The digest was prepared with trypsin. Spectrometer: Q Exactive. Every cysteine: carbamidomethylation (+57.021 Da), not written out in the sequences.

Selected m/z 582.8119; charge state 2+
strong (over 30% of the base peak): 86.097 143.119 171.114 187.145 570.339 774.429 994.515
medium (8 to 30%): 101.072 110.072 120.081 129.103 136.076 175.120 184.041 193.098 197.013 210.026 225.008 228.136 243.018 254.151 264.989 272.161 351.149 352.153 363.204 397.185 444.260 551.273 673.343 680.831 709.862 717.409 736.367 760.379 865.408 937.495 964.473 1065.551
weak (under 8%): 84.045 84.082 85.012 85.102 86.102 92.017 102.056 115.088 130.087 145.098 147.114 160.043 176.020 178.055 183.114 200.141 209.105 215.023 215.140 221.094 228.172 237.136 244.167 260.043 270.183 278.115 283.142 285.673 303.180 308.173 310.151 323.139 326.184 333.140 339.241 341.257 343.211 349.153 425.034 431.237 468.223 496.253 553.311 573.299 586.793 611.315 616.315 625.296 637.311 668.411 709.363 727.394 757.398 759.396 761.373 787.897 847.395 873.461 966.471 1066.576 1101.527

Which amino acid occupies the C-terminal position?
Arginine, i.e. R.

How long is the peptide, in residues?
Residue count: 11.

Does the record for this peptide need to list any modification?
No modification to report.

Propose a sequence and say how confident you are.
VAGYGFPNALR
Probability: 0.99

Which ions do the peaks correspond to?
y1+ 175.12, y5+ 570.34, y5++ 285.67, y6+ 717.41, y7+ 774.43, y8+ 937.50, y9+ 994.52, y10+ 1065.55, b2+ 171.11, b3+ 228.14, y5-NH3+ 553.31, y7-NH3+ 757.40, a2+ 143.12, a3+ 200.14, int(GY-CO) 193.10, int(GY) 221.09, int(GYG) 278.12, int(PNA) 283.14, int(AGYG) 349.15, immonium L/I 86.10, immonium F 120.08, immonium Y 136.08

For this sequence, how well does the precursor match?
theoretical_mz=582.8116; error=+0.4 ppm.

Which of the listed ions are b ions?
b2 and b3.

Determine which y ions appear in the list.
y1, y5, y6, y7, y8, y9 and y10.

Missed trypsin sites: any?
None present.